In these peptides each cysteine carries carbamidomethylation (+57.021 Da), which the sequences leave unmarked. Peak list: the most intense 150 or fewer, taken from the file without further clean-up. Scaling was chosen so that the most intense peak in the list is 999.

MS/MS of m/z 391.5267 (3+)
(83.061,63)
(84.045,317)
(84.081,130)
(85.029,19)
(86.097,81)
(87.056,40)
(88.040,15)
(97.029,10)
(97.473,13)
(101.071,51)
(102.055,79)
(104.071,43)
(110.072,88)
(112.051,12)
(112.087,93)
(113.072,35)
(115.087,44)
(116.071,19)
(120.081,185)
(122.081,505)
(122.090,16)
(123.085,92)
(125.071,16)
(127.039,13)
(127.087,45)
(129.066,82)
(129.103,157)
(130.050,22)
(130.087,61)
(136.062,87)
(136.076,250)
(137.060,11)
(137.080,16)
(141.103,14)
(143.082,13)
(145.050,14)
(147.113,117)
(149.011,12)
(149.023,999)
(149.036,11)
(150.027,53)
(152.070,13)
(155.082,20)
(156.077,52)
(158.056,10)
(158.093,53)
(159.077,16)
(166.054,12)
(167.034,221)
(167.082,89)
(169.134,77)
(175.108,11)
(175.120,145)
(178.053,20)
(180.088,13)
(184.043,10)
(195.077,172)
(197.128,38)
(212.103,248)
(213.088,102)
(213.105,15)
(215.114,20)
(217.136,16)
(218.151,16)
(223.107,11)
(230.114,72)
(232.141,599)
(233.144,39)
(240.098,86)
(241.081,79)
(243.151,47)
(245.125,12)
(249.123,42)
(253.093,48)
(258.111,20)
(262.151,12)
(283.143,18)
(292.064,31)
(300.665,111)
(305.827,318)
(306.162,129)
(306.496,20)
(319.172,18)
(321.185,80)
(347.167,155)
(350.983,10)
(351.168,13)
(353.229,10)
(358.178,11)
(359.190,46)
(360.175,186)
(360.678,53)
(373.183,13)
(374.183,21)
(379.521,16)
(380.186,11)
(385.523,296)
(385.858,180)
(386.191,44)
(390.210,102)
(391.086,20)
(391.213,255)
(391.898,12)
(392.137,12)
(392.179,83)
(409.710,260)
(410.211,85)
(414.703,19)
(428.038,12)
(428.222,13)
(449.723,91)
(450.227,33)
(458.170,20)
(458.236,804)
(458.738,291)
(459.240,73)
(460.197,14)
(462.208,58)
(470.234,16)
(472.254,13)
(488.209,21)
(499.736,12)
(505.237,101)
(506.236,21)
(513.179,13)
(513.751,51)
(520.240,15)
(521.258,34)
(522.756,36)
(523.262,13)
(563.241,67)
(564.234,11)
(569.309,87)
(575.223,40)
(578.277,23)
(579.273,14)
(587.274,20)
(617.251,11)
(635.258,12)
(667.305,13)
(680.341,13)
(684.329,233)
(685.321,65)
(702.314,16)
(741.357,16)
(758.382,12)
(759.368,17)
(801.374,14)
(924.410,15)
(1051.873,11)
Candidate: QEPVRTDDGR
Confidence: 99%
Modifications: none; Elemental formula: C46H77N17O19; Theoretical neutral mass: 1171.5582 Da; Error: +0.1 ppm; Backbone bonds with an ion: 8 of 9; Stretches of unproven order: T6-D7
Peak annotations: E-H2O immonium = 84.045, D immonium = 88.040, a1+ = 101.071, E immonium = 102.055, R-NH3 immonium = 112.087, y1-NH3+ = 158.093, y1+ = 175.120, y2-NH3+ = 215.114, a2+ = 230.114, y2+ = 232.141, y2+ 13C = 233.144, b2-H2O+ = 240.098, b2-NH3+ = 241.081, b2+ = 258.111, y8+++ = 305.827, y8+++ 13C = 306.162, y8+++ 13C2 = 306.496, y3+ = 347.167, y6-H2O++ = 351.168, int(PVR) = 353.229, y6++ = 360.175, y6++ 13C = 360.678, int(RTD) = 373.183, prec-H2O+++ = 385.523, prec-H2O+++ 13C = 385.858, prec-H2O+++ 13C2 = 386.191, y7++ = 409.710, y7++ 13C = 410.211, y8-NH3++ = 449.723, y8-NH3++ 13C = 450.227, y8++ = 458.236, y8++ 13C = 458.738, y8++ 13C2 = 459.240, int(VRTD) = 472.254, int(RTDD) = 488.209, b9++ = 499.736, y9-H2O++ = 513.751, y9++ = 522.756, y9++ 13C = 523.262, y5+ = 563.241, int(PVRTDD) = 684.329, y6-NH3+ = 702.314, b8-NH3+ = 924.410

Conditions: Species of origin: Mus musculus. The sample: genotype: wild type. Protease for the digest: trypsin. Which instrument and fragmentation? Q Exactive Plus and HCD.